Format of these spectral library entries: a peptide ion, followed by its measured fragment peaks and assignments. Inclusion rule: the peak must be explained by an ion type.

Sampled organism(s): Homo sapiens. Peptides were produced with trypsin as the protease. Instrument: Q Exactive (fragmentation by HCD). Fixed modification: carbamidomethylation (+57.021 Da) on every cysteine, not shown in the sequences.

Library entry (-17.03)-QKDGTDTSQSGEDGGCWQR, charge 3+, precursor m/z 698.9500
112.086(6) (immonium R-NH3)
133.043(21) (immonium C(cam))
141.065(8) (GT-H2O internal)
145.060(17) (SG internal)
158.092(8) (y1-NH3)
159.076(10) (GT internal)
159.092(30) (immonium W)
173.055(9) (DG internal)
175.118(72) (y1)
187.070(25) (GE internal)
198.087(12) (SQ-H2O internal)
216.097(15) (SQ internal)
222.123(6) (b2-H2O)
240.133(26) (b2)
256.091(9) (DGT-H2O internal)
274.102(15) (DGT internal)
275.078(8) (GGC internal)
284.088(7) (GED-H2O internal)
286.152(14) (y2-NH3)
302.098(8) (GED internal)
303.176(36) (y2)
315.145(6) (WQ internal)
325.149(10) (y4 2+)
337.150(9) (b3-H2O)
353.657(8) (y5 2+)
355.163(16) (b3)
382.168(13) (y6 2+)
389.128(11) (DGTD internal)
412.183(10) (b4)
439.680(16) (y7 2+)
463.694(8) (b9-H2O 2+)
489.257(45) (y3)
495.218(16) (b5-H2O)
507.209(8) (b10-H2O 2+)
513.228(11) (b5)
516.216(17) (b10 2+)
532.711(8) (y9 2+)
535.721(10) (b11-H2O 2+)
576.231(19) (y10 2+)
600.247(12) (b12-H2O 2+)
609.251(9) (b12 2+)
610.246(11) (b6-H2O)
628.255(31) (b6)
640.258(8) (y11 2+)
649.284(28) (y4)
657.752(6) (b13-H2O 2+)
658.255(9) (b13-H2O 2+ iso1)
675.266(7) (y12-NH3 2+)
683.768(12) (y12 2+)
692.949(24) (precursor-H2O 3+)
706.306(35) (y5)
711.292(21) (b7-H2O)
729.302(31) (b7)
746.303(7) (y6-NH3)
763.328(100) (y6)
798.324(13) (b8-H2O)
816.330(13) (b8)
860.341(8) (y7-H2O)
861.336(8) (y7-NH3)
878.355(92) (y7)
926.383(8) (b9-H2O)
989.387(7) (y8-H2O)
1007.396(19) (y8)
1031.419(14) (b10)
1046.405(9) (y9-H2O)
1064.416(27) (y9)
1088.447(10) (b11)
1133.438(11) (y10-H2O)
1151.451(27) (y10)
1217.490(13) (b12)
1332.521(8) (b13)
Conf.: 99%

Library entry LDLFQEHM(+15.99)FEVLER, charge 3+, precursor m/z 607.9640
110.071(100) (immonium H)
112.087(7) (immonium R-NH3)
120.081(56) (immonium F)
158.092(9) (y1-NH3)
175.119(46) (y1)
201.123(60) (a2)
229.118(44) (b2)
233.165(9) (LF-CO internal)
249.098(5) (EH-H2O internal)
261.159(5) (LF internal)
267.108(5) (EH internal)
276.134(6) (FQ internal)
304.163(4) (y2)
342.202(10) (b3)
376.187(5) (DLF internal)
417.243(8) (y3)
506.765(4) (y8-CH4SO 2+)
516.317(13) (y4)
531.928(7) (y12 3+)
532.265(9) (y12 3+ iso1)
538.765(6) (y8 2+)
603.290(6) (y9 2+)
645.352(10) (y5)
658.300(4) (y10-H2O 2+)
658.804(10) (y10-NH3 2+)
667.307(14) (y10 2+)
708.852(7) (y11-CH4SO 2+)
740.849(35) (y11 2+)
792.422(17) (y6)
797.388(38) (y12 2+)
822.907(7) (y13-CH4SO 2+)
854.903(25) (y13 2+)
875.461(20) (y7-CH4SO)
939.457(4) (y7)
1141.559(9) (y9-CH4SO)
Conf.: 99%

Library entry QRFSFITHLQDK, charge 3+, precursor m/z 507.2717
110.071(100) (immonium H)
112.086(4) (immonium R-NH3)
120.081(53) (immonium F)
129.102(19) (y1-H2O)
130.086(14) (y1-NH3)
147.113(15) (y1)
262.140(7) (y2)
268.139(5) (b2-NH3)
285.168(5) (b2)
320.674(5) (y5 2+)
352.199(4) (ITH internal)
372.190(5) (y3-H2O)
373.172(5) (y3-NH3)
390.197(4) (y3)
491.274(3) (a4)
501.263(7) (precursor-H2O 3+)
503.283(8) (y4)
519.265(9) (b4)
638.340(13) (a5)
640.341(8) (y5)
666.336(17) (b5)
687.354(6) (b11 2+)
741.388(8) (y6)
751.424(5) (a6)
779.417(5) (b6)
852.471(5) (a7)
862.451(4) (b7-H2O)
880.467(6) (b7)
Conf.: 99%